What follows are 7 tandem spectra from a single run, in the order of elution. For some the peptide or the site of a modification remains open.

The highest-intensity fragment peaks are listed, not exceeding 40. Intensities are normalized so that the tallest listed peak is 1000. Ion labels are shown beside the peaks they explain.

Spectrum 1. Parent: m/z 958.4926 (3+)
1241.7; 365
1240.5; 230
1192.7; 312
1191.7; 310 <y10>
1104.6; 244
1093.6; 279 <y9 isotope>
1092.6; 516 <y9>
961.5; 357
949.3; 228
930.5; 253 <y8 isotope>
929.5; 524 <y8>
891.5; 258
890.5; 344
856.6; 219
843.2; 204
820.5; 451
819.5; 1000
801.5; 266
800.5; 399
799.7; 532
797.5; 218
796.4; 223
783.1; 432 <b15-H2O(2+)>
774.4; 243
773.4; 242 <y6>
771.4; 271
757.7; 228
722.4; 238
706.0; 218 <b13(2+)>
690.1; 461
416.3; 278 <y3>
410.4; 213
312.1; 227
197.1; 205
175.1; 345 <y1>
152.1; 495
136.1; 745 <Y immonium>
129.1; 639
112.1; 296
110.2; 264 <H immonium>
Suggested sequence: KVLFSHPGSNDLDATVVYGVNQDQLR picked at isotope +1
How sure: high, 85%
Also possible: something unlisted, very low, 15%
Formula: C126H198N36O41
Share of listed intensity explained: 32%

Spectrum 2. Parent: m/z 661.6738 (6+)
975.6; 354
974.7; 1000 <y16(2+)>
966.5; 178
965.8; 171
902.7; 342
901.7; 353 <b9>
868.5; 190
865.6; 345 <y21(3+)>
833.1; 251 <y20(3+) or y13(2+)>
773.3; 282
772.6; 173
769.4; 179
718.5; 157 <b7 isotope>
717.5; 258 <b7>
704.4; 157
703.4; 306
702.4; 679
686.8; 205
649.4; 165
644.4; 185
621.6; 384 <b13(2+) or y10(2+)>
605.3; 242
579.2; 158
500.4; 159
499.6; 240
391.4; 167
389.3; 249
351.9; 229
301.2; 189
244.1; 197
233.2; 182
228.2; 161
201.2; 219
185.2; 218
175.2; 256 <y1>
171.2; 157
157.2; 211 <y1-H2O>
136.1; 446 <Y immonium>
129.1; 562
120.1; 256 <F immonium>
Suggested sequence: KTSSLSILAIAGVEPYQEKPGEEYMNEAQLAHFRR picked at isotope +2
How sure: low, 50%
Also possible: KTSSLSILAIAGVEPYQEKPGEEYMN[Deamidated]EAQLAHFRR picked at isotope +1, very low, 20%; KTSSLSILAIAGVEPYQEKPGEEYMNEAQ[Deamidated]LAHFRR picked at isotope +1, very low, 10%; KTSSLSILAIAGVEPYQ[Deamidated]EKPGEEYMNEAQLAHFRR picked at isotope +1, very low, 5%

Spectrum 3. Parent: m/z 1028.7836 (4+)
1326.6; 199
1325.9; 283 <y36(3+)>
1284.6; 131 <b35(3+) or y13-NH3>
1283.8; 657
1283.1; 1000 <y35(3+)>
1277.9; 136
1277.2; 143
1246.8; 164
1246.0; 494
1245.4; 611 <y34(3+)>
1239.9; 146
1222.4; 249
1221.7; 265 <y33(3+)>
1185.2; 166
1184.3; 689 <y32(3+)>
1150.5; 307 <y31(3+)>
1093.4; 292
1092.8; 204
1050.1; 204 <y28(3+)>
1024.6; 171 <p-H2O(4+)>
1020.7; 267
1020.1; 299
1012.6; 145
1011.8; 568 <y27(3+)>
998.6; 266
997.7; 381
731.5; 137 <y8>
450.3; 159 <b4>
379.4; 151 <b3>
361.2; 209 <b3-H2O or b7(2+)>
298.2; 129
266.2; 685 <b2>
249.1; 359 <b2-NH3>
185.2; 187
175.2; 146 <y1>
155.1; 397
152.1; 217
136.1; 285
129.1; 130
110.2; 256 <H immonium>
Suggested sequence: HQLALTGDEDRLELEWHQALLRGEMPQTIGGGIGQSR
How sure: moderate, 70%
Also possible: HQLALTGDEDRLQLEWHQALLRGEMPQTIGGGIGQSR picked at isotope +1, very low, 20%

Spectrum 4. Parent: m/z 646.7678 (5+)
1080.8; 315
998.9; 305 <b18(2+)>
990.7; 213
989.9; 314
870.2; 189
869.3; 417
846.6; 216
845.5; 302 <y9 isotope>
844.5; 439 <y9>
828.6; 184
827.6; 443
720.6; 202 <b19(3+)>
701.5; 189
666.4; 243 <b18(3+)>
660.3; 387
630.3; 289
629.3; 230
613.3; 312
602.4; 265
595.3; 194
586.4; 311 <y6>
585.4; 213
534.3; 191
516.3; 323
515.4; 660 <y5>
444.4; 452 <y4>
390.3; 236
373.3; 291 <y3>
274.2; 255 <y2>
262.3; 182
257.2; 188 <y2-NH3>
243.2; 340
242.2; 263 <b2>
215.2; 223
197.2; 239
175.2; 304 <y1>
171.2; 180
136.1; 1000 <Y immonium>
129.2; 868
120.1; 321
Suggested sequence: KIPAHMIIIASHRPDITTYLLGSNAAAVVR picked at isotope +1
How sure: moderate, 75%
Also possible: KIPAHMIIIASHRPDITTYLLGSN[Deamidated]AAAVVR, very low, 10%; something unlisted, very low, 15%

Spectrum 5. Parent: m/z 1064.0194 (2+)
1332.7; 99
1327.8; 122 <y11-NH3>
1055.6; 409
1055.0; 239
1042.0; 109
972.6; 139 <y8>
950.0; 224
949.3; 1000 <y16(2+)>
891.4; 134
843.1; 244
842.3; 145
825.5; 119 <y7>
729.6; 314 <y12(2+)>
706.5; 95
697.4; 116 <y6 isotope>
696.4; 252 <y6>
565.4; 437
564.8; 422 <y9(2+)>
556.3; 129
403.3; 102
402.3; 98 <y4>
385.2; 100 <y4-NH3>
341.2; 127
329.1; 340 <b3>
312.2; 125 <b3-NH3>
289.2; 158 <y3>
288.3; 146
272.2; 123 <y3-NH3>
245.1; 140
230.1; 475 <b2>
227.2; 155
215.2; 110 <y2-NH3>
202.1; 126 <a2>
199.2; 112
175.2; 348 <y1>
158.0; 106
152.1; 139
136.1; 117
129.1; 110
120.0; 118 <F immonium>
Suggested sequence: NDVNPEITDRFEFFIGGR picked at isotope +1
How sure: very high, 98%
Formula: C95H140N26O30
Share of listed intensity explained: 57%

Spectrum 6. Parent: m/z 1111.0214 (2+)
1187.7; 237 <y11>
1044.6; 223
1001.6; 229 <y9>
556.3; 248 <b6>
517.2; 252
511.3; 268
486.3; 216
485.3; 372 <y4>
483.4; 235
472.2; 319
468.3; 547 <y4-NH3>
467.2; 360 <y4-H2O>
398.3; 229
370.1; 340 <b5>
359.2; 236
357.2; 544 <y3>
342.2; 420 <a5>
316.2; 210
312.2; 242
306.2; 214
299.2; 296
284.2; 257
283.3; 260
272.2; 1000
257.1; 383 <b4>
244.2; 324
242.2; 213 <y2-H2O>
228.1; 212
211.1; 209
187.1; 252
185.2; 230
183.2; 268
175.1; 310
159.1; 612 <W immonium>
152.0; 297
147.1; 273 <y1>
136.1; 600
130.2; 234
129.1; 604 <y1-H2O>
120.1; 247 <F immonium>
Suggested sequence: AAGGLWFGWSGETGNEDQPLK picked at isotope +1
How sure: high, 90%
Formula: C100H142N26O32
Share of listed intensity explained: 43%

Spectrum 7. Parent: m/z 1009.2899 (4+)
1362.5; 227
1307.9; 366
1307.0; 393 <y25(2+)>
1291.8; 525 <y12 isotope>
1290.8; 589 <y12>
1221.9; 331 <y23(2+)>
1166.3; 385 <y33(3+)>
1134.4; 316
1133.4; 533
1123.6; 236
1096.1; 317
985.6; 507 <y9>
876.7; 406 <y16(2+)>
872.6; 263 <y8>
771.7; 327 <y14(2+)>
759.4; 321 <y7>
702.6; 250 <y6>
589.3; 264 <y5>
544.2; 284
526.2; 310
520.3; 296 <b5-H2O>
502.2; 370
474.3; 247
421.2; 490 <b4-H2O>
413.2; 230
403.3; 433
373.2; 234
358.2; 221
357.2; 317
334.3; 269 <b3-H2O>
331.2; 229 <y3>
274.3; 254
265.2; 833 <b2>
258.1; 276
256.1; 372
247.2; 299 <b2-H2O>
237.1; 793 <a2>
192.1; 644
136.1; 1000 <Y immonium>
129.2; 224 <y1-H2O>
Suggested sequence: YTSSVVIDESVIQGIKDAASFAPLHNPAHLIGIEEALK picked at isotope +1
How sure: high, 85%
Also possible: something unlisted, very low, 15%
Formula: C182H290N46O57
Share of listed intensity explained: 59%

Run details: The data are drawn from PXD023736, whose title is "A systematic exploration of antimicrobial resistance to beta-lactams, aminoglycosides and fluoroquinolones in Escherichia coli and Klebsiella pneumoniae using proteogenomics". Species sampled: Escherichia coli. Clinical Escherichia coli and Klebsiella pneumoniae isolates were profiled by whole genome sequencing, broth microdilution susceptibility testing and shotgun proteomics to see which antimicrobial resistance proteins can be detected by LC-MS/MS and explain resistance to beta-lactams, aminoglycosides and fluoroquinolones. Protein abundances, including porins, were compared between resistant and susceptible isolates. Experimental condition: material: cell pellet; medium: Mueller-Hinton II broth; time: overnight culture. Enzyme: trypsin. Instrument: Orbitrap Fusion Lumos; fragmentation: HCD. Fragment tolerance: 0.5 m/z.